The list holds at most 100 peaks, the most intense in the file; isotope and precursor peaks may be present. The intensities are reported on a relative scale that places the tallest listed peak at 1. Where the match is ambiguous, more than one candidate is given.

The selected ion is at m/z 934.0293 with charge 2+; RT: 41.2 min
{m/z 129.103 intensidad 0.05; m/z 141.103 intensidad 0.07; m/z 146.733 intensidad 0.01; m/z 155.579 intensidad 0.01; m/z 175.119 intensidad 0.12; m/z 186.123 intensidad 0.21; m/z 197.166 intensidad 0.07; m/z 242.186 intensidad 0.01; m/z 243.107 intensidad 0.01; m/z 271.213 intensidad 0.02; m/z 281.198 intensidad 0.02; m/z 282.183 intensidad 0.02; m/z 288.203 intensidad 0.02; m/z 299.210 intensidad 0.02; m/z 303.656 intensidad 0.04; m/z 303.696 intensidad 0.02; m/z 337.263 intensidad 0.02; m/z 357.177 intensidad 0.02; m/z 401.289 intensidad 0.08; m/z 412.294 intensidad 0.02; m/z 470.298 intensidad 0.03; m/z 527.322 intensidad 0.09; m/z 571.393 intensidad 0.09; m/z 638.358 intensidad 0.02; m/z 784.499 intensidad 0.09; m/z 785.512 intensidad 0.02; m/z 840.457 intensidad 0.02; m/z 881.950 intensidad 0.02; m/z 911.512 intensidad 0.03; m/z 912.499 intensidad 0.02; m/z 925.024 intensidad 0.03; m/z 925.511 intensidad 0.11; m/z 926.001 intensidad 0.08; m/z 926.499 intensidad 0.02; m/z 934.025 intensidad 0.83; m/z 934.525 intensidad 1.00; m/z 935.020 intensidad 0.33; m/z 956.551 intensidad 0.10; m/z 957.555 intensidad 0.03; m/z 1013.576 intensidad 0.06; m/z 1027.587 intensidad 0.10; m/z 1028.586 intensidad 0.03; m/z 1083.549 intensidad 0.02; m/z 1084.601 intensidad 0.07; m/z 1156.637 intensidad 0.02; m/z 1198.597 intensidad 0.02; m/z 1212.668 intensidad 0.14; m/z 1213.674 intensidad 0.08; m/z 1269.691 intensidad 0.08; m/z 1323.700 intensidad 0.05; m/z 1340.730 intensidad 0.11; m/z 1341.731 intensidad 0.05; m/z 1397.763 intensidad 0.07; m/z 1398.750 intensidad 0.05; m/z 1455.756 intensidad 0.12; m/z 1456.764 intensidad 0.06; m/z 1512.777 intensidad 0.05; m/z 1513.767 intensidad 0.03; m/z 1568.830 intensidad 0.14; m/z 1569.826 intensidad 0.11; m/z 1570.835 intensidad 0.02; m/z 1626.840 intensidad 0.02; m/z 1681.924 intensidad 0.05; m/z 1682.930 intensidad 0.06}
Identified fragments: y1+ (175.12); b1+ (186.12); a2+ (271.21); b2-H2O+ (281.20); b2-NH3+ (282.18); y2+ (288.20); b2+ (299.21); internal LDQ (357.18); y3+ (401.29); b3+ (412.29); b4+ (527.32); y5+ (571.39); b5-NH3+ (638.36); y7+ (784.50); b7+ (840.46); b8+ (911.51); p-H2O++ (925.02); p-NH3++ (925.51); p++ (934.03); p++ M+1 (934.53); p++ M+2 (935.02); y9+ (956.55); y9+ M+1 (957.56); y10+ (1027.59); y10+ M+1 (1028.59); b10+ (1083.55); y12+ (1212.67); y12+ M+1 (1213.67); y13-NH3+ (1323.70); y13+ (1340.73); y13+ M+1 (1341.73); y14+ (1455.76); y14+ M+1 (1456.76); y15+ (1568.83); y15+ M+1 (1569.83); y15+ M+2 (1570.84); y16+ (1681.92); y16+ M+1 (1682.93)
Possible identities: {"(+57.02)-KLLDQGQAGDNVGILLR": "probable"}
Modified residues: carbamidomethylation on the N-terminus | Formula: C80H139N25O26 | Cleavages seen: 12 of 16 | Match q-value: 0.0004 | Order not shown by the fragments: G6-Q7, G9-D10, N11-V12, G13-I14

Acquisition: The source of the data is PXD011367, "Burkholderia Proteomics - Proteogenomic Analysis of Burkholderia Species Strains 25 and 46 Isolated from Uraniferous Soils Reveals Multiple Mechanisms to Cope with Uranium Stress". In terms of species, the sample is from Burkholderia sp. H5.7(2011). Proteins were cut into peptides with trypsin. These spectra were measured on Q Exactive.